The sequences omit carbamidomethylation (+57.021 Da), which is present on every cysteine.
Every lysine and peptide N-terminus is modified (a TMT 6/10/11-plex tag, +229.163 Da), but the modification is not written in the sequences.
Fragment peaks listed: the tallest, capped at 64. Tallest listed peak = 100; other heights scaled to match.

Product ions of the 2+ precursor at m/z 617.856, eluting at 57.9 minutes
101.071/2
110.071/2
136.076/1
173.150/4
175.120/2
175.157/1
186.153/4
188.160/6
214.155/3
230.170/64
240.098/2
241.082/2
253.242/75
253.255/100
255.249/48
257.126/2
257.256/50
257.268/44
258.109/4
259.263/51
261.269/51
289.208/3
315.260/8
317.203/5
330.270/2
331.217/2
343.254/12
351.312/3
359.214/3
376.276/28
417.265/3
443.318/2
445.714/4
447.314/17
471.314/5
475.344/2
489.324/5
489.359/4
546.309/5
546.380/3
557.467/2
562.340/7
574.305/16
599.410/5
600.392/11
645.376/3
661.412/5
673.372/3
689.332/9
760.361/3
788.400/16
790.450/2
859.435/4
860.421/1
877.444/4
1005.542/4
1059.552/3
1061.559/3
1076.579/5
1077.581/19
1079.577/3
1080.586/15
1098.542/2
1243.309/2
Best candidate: SQEVDAK
Confidence: 0.90
PTMs: only the fixed ones | Molecular formula: C47[13C]8H93N11[15N]2O18 | Calculated mass: 1233.6971 Da | Backbone bonds with an ion: 6 of 6 | Protein match: Kinesin-like protein (MGAL_10B045046, A0A8B6GL53) | Position in protein: 515-521 | Taxon: Mytilus galloprovincialis | Observed mass: 1233.697 Da | Residues whose order the peaks leave open: none
Assignments: 101.07 = imm(Q), 230.17 = whole tag, 289.21 = a1, 317.20 = b1, 376.28 = y1, 417.27 = a2, 447.31 = y2, 546.31 = a3, 562.34 = y3, 574.31 = b3, 645.38 = a4, 661.41 = y4, 673.37 = b4, 788.40 = b5, 790.45 = y5, 859.44 = b6

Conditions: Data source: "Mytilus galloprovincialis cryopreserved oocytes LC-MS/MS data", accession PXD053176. The sample derives from Mytilus galloprovincialis. The proteins underwent trypsin digestion. Acquired on LTQ Orbitrap Elite.